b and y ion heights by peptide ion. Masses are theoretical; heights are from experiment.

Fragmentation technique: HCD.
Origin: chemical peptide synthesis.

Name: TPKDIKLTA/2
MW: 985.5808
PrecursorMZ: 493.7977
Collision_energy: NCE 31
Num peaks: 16
191.1026 97 y2
199.1077 28 b2
304.1867 8 y3
327.2027 11 b3
342.2080 15 b6 2+
394.7475 62 y7 2+
398.7500 39 b7 2+
432.2816 7 y4
442.2296 18 b4
443.2738 100 y8 2+
449.2738 51 b8 2+
555.3137 32 b5
660.3926 29 y6
683.4086 26 b6
788.4876 29 y7
796.4927 34 b7

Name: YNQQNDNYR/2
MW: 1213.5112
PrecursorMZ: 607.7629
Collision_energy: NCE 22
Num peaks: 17
175.1190 16 y1
278.1135 69 b2
338.1823 19 y2
406.1721 33 b3
452.2252 20 y3
469.2097 100 y7 2+
526.2312 53 y8 2+
534.2307 21 b4
567.2521 26 y4
648.2736 7 b5
681.2951 73 y5
763.3005 8 b6
809.3536 74 y6
877.3435 3 b7
937.4122 77 y7
1040.4069 3 b8
1051.4552 7 y8

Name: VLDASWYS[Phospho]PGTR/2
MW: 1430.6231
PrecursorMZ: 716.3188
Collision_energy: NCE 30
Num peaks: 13
175.1190 19 y1
213.1598 63 b2
328.1867 73 b3
399.2238 12 b4
430.2408 100 y4
473.6946 9 y7 2+
486.2558 9 b5
597.2392 27 y5
760.3026 45 y6
946.3818 49 y7
1033.4139 60 y8
1104.4510 28 y9
1219.4779 67 y10

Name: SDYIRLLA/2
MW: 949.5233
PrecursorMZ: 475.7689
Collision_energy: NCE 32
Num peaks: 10
203.0663 31 b2
203.1390 5 y2
316.2231 10 y3
318.1610 9 b5 2+
472.3242 38 y4
585.4083 61 y5
635.3148 44 b5
748.4716 100 y6
861.4828 6 b7
863.4985 22 y7

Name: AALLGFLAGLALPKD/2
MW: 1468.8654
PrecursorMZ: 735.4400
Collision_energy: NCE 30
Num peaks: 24
134.0448 2 y1
143.0815 8 b2
256.1656 83 b3
262.1397 12 y2
359.1925 100 y3
369.2496 9 b4
426.2711 14 b5
472.2766 22 y4
543.3137 9 y5
573.3395 20 b6
607.8608 1 y12 2+
656.3978 5 y6
686.4236 10 b7
713.4192 27 y7
757.4607 5 b8
784.4564 31 y8
814.4822 6 b9
897.5404 24 y9
927.5662 6 b10
998.6033 7 b11
1044.6088 17 y10
1101.6302 62 y11
1214.7144 18 y12
1327.7983 2 y13

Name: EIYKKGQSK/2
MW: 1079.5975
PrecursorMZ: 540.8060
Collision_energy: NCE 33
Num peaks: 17
147.1128 19 y1
234.1448 27 y2
243.1339 28 b2
338.2110 11 y6 2+
362.2034 4 y3
406.1973 3 b3
419.2249 56 y4
419.7427 73 y7 2+
467.7533 7 b8 2+
476.2847 28 y8 2+
547.3198 67 y5
662.3872 4 b5
675.4148 46 y6
719.4086 3 b6
838.4781 100 y7
847.4672 6 b7
934.4993 10 b8

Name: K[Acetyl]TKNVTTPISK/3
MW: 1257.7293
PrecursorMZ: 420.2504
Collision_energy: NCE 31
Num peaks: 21
147.1128 10 y1
222.6445 32 y4 2+
234.1448 72 y2
257.6528 3 b4 2+
272.1605 14 b2
273.1683 6 y5 2+
307.1870 3 b5 2+
347.2289 18 y3
357.7109 9 b6 2+
400.2554 14 b3
408.2347 15 b7 2+
444.2816 100 y4
494.2953 1 y9 2+
514.2984 38 b4
545.3293 39 y5
613.3668 26 b5
646.3770 22 y6
714.4145 7 b6
745.4454 3 y7
815.4622 1 b7
859.4883 3 y8

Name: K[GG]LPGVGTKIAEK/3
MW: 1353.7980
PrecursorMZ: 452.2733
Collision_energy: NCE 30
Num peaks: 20
147.1128 8 y1
276.1554 2 y2
345.2133 1 y6 2+
347.1925 2 y3
356.2292 6 b2
373.7240 4 y7 2+
423.2582 3 y8 2+
451.7689 6 y9 2+
453.2820 1 b3
460.2766 5 y4
500.2953 100 y10 2+
510.3035 3 b4
556.8373 7 y11 2+
588.3715 3 y5
609.3719 1 b5
689.4192 2 y6
746.4407 10 y7
845.5091 2 y8
902.5306 7 y9
999.5833 6 y10

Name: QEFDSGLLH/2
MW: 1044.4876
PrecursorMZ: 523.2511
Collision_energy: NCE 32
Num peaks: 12
156.0768 100 y1
258.1085 11 b2
269.1608 32 y2
382.2449 5 y3
394.7005 3 y7 2+
405.1768 1 b3
439.2664 16 y4
459.2218 1 y8 2+
526.2984 38 y5
641.3253 33 y6
788.3937 23 y7
917.4363 3 y8

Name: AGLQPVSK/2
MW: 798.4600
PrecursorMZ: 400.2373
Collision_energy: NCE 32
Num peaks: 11
129.0659 10 b2
147.1128 7 y1
234.1448 50 y2
242.1499 26 b3
333.2133 9 y3
336.2080 2 y6 2+
370.2085 3 b4
430.2660 100 y4
558.3246 11 y5
671.4086 6 y6
728.4301 24 y7